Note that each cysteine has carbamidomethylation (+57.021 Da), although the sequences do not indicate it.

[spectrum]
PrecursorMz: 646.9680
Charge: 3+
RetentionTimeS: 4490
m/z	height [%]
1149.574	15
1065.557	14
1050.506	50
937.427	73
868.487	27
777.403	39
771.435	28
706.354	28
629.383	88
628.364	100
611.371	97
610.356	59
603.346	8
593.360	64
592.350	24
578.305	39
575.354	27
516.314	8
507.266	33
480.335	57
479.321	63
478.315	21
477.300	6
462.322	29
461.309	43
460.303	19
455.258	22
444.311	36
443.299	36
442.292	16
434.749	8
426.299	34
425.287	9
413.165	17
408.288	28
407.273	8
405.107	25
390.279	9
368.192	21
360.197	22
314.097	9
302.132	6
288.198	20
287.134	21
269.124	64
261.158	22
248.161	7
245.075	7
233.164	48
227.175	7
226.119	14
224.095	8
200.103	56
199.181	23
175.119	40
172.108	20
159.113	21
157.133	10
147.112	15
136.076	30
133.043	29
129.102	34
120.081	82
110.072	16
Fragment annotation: 120.08 imm(F), 937.43 y8, 269.12 b3-18, 200.10 b2, 1050.51 y9, 175.12 y1, 578.31 y5, 777.40 y7, 507.27 y4, 133.04 imm(C(cam)), 706.35 y6, 405.11 int. DEC, 360.20 y3, 287.13 b3, 368.19 b4-18, 172.11 a2, 1149.57 y10, 302.13 int. SVD
Putative IDs: {"[Carbamyl]-GVSVDECVLCAQAFGQR": 0.99}
PTMs: carbamylation on the N-terminus; Formula: C79H127N25O28S2; Monoisotopic mass: 1937.8724 Da; Intensity explained: 34%; Cleavages seen: 11 of 16; Source protein: Formimidoyltransferase-cyclodeaminase (FTCD, O95954); Residues: 98-114; Protein's organism: Homo sapiens; Observed mass: 1937.882 Da; Residues whose order the peaks leave open: G1-V2, V4-C7, G15-Q16

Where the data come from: The specimen is from Homo sapiens. Sample conditions: material: liver tissue; method: LC-MS/MS, Q Exactive HF. The proteins underwent trypsin digestion. Fragmentation by HCD.